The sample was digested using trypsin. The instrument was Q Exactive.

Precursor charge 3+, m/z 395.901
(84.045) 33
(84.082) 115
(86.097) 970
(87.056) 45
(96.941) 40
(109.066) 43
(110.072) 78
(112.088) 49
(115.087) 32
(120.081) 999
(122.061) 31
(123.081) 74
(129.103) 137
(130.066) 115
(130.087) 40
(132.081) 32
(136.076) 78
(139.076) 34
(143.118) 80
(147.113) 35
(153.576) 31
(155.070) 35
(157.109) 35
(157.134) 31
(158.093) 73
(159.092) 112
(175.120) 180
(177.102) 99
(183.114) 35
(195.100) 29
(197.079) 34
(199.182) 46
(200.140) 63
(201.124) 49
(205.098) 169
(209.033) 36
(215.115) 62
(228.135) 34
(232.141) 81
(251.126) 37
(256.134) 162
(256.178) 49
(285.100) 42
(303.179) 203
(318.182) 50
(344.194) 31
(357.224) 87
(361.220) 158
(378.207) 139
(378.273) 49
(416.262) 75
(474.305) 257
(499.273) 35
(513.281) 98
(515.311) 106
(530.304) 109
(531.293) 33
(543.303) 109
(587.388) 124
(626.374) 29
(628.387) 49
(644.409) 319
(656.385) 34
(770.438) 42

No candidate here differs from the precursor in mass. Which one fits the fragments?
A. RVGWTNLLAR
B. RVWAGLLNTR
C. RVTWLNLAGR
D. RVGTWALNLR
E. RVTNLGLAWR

Select C (RVTWLNLAGR). Count the b and y ions that match: 3 for A, 2 for B, 10 for C, 2 for D and 3 for E.

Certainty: 0.99
Interpreted peaks:
175.12,y1
232.14,y2
303.18,y3
416.26,y4
530.30,y5
256.18,b2
357.22,b3
543.30,b4
656.39,b5
770.44,b6
157.11,y1-H2O
158.09,y1-NH3
215.12,y2-NH3
513.28,y5-NH3
626.37,y6-NH3
515.31,a4
86.10,imm. L/I
87.06,imm. N
112.09,imm. R-NH3
159.09,imm. W
Likely also present: FGLLSVR, charge 2, m/z 396.24; its peaks: b2 205.10, b3 318.18, y3 361.22, y4 474.31, y5 587.39, y6 644.41